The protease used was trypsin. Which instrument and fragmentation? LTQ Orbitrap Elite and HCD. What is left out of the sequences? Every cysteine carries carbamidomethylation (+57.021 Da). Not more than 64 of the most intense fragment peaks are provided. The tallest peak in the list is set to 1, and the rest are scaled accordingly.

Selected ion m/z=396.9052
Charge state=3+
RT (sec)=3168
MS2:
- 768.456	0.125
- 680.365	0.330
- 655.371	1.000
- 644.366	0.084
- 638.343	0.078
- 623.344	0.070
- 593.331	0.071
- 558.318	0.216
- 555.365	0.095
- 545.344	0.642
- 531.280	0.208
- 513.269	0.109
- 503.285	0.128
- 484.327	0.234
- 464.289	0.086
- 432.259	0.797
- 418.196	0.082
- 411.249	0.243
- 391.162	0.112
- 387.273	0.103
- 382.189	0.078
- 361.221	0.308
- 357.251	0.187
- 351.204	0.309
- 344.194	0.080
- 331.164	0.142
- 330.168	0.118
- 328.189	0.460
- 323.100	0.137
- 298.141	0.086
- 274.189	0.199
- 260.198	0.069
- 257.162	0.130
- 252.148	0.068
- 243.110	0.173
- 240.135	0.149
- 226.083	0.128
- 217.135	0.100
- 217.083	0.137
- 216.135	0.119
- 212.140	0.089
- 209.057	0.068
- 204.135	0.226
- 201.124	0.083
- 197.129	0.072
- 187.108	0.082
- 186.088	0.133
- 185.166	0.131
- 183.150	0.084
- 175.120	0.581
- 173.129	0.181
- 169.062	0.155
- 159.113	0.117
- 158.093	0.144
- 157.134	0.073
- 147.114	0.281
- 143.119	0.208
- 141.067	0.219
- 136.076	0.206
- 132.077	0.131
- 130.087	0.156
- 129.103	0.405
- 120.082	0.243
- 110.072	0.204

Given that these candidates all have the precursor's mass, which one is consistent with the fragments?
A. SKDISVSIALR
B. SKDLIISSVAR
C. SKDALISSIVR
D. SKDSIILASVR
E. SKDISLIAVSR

Choice D (SKDSIILASVR). b and y ions that find a matching peak: 4 for A, 4 for B, 5 for C, 10 for D and 8 for E.

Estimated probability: 0.99
Peaks accounted for: 432.26 (y4), 545.34 (y5), 175.12 (y1), 361.22 (y3), 531.28 (b5), 274.19 (y2), 158.09 (y1-NH3), 331.16 (b3), 257.16 (y2-NH3), 503.29 (a5), 216.14 (b2), 513.27 (b5-H2O), 644.37 (b6), 418.20 (b4), 344.19 (y3-NH3)